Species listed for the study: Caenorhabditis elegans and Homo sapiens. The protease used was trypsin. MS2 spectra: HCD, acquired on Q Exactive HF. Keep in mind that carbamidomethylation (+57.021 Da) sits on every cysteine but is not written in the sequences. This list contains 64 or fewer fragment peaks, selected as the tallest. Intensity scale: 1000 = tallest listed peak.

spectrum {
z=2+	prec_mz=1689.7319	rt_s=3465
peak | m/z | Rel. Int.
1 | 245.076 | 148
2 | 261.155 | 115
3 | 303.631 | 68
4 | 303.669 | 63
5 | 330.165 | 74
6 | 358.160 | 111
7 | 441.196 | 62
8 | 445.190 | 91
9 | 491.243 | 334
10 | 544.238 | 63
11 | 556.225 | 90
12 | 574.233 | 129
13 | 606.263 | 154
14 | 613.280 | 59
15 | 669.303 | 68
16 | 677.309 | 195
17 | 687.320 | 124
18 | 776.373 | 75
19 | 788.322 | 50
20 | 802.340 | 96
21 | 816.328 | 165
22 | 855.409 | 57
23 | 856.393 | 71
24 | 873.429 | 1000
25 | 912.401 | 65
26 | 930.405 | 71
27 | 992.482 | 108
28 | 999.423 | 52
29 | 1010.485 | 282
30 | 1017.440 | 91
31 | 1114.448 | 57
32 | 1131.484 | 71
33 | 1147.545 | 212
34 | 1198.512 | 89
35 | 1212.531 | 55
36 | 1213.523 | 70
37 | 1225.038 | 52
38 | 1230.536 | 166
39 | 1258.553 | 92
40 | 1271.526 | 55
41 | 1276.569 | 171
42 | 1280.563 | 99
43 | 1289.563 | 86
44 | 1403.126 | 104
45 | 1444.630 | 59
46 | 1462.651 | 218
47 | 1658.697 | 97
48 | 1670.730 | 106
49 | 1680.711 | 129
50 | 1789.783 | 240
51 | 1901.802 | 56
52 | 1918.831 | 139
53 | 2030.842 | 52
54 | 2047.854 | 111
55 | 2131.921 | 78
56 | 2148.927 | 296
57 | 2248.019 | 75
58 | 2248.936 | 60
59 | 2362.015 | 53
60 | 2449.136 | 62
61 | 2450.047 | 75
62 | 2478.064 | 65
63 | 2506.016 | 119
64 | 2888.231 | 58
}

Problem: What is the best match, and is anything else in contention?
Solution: DELTDLDQSNVTEETPEGEEHHPVADTENK (confident)

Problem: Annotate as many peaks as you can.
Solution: 245.08 (b2); 261.16 (y2); 330.17 (a3); 358.16 (b3); 441.20 (b4-H2O); 445.19 (internal TDLD); 491.24 (y4); 556.23 (b5-H2O); 574.23 (b5); 606.26 (y5); 613.28 (internal PVADTE); 669.30 (b6-H2O); 677.31 (y6); 687.32 (b6); 776.37 (y7); 802.34 (b7); 855.41 (y8-H2O); 856.39 (y8-NH3); 873.43 (y8); 912.40 (b8-H2O); 930.41 (b8); 992.48 (y9-H2O); 999.42 (b9-H2O); 1010.49 (y9); 1017.44 (b9); 1114.45 (b10-NH3); 1131.48 (b10); 1147.55 (y10); 1212.53 (b11-H2O); 1213.52 (b11-NH3); 1225.04 (y22^2); 1230.54 (b11); 1276.57 (y11); 1280.56 (y23-NH3^2); 1403.13 (y25^2); 1444.63 (b26^2); 1462.65 (y13); 1670.73 (y15-H2O); 1680.71 (precursor-H2O^2); 1789.78 (y16); 1901.80 (y17-NH3); 1918.83 (y17); 2030.84 (y18-NH3); 2047.85 (y18); 2131.92 (y19-NH3); 2148.93 (y19); 2248.02 (y20); 2362.02 (y21); 2506.02 (b22); 2888.23 (b26)

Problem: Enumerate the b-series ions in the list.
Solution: b2, b3, b5, b6, b7, b8, b9, b10, b11, b22 and b26.

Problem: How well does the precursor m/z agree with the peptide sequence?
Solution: Using the theoretical m/z of 1689.7400, one obtains an error of -4.8 ppm.

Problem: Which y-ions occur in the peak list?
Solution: y2, y4, y5, y6, y7, y8, y9, y10, y11, y13, y16, y17, y18, y19, y20, y21, y22 and y25.